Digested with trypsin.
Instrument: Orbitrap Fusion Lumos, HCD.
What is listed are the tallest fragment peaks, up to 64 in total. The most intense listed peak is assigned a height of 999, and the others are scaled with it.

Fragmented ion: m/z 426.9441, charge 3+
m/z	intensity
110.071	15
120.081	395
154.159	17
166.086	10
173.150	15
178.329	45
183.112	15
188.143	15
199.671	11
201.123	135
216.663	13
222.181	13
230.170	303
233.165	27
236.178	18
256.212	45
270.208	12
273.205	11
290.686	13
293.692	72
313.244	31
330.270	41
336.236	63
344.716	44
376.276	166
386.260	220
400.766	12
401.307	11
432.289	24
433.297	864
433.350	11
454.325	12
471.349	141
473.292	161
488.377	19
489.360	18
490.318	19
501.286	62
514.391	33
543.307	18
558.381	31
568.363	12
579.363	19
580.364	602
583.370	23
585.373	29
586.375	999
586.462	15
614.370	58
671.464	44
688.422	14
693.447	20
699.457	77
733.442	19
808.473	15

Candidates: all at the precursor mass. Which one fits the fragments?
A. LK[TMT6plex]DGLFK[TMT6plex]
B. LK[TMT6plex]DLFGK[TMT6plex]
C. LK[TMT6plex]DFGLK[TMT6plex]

Option B. The b and y ions that match come to 8 for A, 12 for B and 10 for C.

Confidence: high
Fragment assignments: 120.08 -> F immonium, 230.17 -> tag ion, 236.18 -> b2(2+), 290.69 -> y3(2+), 293.69 -> b3(2+), 376.28 -> y1, 433.30 -> y2, 454.33 -> b2-NH3, 471.35 -> b2, 473.29 -> internal K[TMT6plex]D, 558.38 -> a3, 568.36 -> b3-H2O, 580.36 -> y3, 583.37 -> y6(2+), 586.38 -> b3, 671.46 -> a4, 693.45 -> y4, 699.46 -> b4, 733.44 -> internal K[TMT6plex]DLF, 808.47 -> y5